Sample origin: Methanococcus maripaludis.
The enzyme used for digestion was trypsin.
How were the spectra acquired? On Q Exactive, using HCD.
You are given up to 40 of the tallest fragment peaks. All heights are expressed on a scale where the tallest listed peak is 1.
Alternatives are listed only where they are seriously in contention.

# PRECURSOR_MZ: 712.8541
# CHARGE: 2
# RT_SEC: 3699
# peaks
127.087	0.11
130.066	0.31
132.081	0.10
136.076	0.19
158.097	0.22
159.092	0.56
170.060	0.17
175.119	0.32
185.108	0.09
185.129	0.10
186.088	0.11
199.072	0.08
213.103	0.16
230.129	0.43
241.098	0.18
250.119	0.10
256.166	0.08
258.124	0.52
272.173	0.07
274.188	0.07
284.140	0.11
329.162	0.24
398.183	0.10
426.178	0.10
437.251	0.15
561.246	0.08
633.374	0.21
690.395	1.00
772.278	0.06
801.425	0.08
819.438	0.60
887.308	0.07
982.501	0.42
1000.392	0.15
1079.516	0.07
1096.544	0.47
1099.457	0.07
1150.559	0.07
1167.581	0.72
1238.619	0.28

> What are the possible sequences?
WAANYEGPVYVR
Assignment confidence: 0.99

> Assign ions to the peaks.
y1 at 175.119 | y2 at 274.188 | y3 at 437.251 | y5 at 633.374 | y6 at 690.395 | y7 at 819.438 | y8 at 982.501 | y9 at 1096.544 | y10 at 1167.581 | y11 at 1238.619 | b2 at 258.124 | b3 at 329.162 | y7-18 at 801.425 | y9-17 at 1079.516 | y10-17 at 1150.559 | b4-17 at 426.178 | a2 at 230.129 | int. AN at 186.088 | Y immonium at 136.076 | W immonium at 159.092

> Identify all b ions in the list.
b2 and b3.

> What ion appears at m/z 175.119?
The signal at m/z 175.119 is annotated y1: the last residue (R), charge 1+.